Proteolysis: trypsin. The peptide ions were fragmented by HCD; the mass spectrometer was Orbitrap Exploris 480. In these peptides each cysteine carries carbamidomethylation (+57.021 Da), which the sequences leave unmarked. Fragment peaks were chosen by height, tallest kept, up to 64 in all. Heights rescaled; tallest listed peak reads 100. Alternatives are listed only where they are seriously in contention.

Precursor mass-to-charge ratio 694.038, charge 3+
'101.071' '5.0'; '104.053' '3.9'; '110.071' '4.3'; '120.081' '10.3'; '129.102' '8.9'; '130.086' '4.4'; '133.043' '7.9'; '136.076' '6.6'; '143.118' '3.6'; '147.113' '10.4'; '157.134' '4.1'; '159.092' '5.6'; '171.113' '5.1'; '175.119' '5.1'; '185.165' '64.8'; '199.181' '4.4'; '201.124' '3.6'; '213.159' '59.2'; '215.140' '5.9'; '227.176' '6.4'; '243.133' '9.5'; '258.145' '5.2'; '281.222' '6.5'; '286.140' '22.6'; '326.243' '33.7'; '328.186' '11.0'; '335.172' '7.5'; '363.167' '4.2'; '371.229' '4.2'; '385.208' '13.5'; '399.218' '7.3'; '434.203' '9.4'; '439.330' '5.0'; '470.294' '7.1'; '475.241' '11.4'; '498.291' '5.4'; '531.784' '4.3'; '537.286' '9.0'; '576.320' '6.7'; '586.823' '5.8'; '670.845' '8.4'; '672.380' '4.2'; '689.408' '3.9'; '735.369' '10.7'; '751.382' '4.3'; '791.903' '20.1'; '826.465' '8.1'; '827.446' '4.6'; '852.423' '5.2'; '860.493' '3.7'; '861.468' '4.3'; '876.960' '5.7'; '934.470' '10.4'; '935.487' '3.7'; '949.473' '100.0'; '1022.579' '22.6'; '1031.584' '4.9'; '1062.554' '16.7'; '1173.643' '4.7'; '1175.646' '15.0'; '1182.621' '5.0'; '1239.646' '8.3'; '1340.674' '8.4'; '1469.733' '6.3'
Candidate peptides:
1. VLDGIIETGCPVHILQGMK (99%)
Modifications: only the fixed ones
Cleavages seen: 14 of 18
Residues the ladder does not order: V1-L2, P11-V12, L15-Q16, G17-M18
Ion assignments:
147.113 y1+
335.172 y3+
576.320 y5+
689.408 y6+
826.465 y7+
1022.579 y9+
1182.621 y10+
1239.646 y11+
1340.674 y12+
670.845 y12++
1469.733 y13+
735.369 y13++
791.903 y14++
876.960 y16++
934.470 y17++
213.159 b2+
328.186 b3+
385.208 b4+
498.291 b5+
129.102 y1-H2O+
130.086 y1-NH3+
672.380 y6-NH3+
185.165 a2+
470.294 a5+
143.118 internal-GI-CO
171.113 internal-GI
199.181 internal-II-CO
215.140 internal-IE-CO
227.176 internal-II
243.133 internal-IE
286.140 internal-LDG
101.071 Q immonium
104.053 M immonium
110.071 H immonium
133.043 C(cam) immonium
Looks chimeric with: VLILPTALDNYR, charge 2, m/z 694.40; its peaks: y1+ 175.119, b3+ 326.243, b4+ 439.330, y7+ 852.423, y8+ 949.473, y9+ 1062.554, y10+ 1175.646